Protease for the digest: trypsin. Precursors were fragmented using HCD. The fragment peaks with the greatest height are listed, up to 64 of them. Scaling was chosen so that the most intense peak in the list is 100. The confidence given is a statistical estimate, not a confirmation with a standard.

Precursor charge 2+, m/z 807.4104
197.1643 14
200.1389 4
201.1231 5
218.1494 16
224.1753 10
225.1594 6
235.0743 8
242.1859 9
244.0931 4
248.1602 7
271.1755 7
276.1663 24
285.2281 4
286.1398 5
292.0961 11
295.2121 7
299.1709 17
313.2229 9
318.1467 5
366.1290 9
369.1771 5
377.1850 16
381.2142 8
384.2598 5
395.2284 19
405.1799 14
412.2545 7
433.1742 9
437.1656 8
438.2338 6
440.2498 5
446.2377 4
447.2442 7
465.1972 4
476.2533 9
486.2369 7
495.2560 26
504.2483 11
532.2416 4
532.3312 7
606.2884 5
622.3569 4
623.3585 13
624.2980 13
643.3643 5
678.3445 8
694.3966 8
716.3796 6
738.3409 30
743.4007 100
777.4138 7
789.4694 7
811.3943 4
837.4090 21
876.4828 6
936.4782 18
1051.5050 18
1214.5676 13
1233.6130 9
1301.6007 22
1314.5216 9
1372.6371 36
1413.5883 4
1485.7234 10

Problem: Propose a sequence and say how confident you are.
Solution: KLASYDVVNEGGYAK
Estimated confidence: very high

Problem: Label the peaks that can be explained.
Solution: y2-H2O (200.1389); y2-NH3 (201.1231); y2 (218.1494); b2-H2O (224.1753); b2-NH3 (225.1594); b2 (242.1859); int. NE (244.0931); a3 (285.2281); b3-H2O (295.2121); b3 (313.2229); int. SYD (366.1290); y3 (381.2142); int. ASYD (437.1656); y4 (438.2338); int. SYDV (465.1972); y5 (495.2560); y6-H2O (606.2884); y6 (624.2980); b6 (678.3445); y7 (738.3409); b7 (777.4138); y8 (837.4090); b8 (876.4828); y9 (936.4782); y10 (1051.5050); y11 (1214.5676); b12 (1233.6130); y12 (1301.6007); y13 (1372.6371); y14 (1485.7234)